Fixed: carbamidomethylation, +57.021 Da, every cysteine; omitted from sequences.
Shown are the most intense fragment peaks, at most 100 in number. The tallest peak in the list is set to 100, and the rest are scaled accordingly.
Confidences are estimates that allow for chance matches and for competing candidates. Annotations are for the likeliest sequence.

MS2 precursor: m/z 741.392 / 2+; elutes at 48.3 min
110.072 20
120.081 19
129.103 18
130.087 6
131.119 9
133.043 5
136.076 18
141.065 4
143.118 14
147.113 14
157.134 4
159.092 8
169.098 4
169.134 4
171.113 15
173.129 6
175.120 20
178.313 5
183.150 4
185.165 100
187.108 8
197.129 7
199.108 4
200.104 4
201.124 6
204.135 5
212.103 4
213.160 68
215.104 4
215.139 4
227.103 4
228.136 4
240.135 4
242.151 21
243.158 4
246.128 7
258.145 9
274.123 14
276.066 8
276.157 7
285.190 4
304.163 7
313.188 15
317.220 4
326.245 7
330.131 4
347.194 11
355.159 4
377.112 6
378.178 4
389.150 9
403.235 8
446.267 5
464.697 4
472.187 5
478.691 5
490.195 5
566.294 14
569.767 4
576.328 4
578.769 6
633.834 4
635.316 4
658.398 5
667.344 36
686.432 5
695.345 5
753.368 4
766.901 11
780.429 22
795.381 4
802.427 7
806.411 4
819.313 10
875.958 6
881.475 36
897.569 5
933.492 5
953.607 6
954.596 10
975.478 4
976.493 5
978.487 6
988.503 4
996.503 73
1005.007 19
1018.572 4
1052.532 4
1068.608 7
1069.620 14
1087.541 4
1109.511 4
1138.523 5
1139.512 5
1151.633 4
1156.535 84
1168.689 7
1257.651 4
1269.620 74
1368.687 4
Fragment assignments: y1+ +R 175.120, y2+ +E 304.163, y3+ +V 403.235, y4+ +Y 566.294, y5+ +T 667.344, y6+ +L 780.429, y7+ +T 881.475, y8+ +D 996.503, y9+ +C 1156.535, y9++ 578.769, y10+ +L 1269.620, y10++ 635.316, y11+ +V 1368.687, b2+ +LV 213.160, b3+ +L 326.245, y8-H2O+ 978.487, y9-H2O+ 1138.523, y9-NH3+ 1139.512, y9-H2O++ 569.767, a2+ 185.165, int. TL-H2O 197.129, int. TL 215.139, int. LC-CO 246.128, int. LC 274.123, int. CD 276.066, int. CDT 377.112, int. LCD 389.150, int. LCDT 490.195, imm(C(cam)) 133.043, imm(Y) 136.076
Assignment: LVLCDTLTYVER
Match confidence: almost certain, 99%
Modifications: only the fixed ones
Elemental formula: C65H108N16O21S
Calculated mass: 1480.7596 Da
Share of listed intensity explained: 58%
Bond coverage: 11 of 11
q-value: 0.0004
Measured neutral mass: 1480.769 Da

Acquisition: The peptides result from digestion with trypsin. Which instrument and fragmentation? Orbitrap Fusion Lumos and HCD.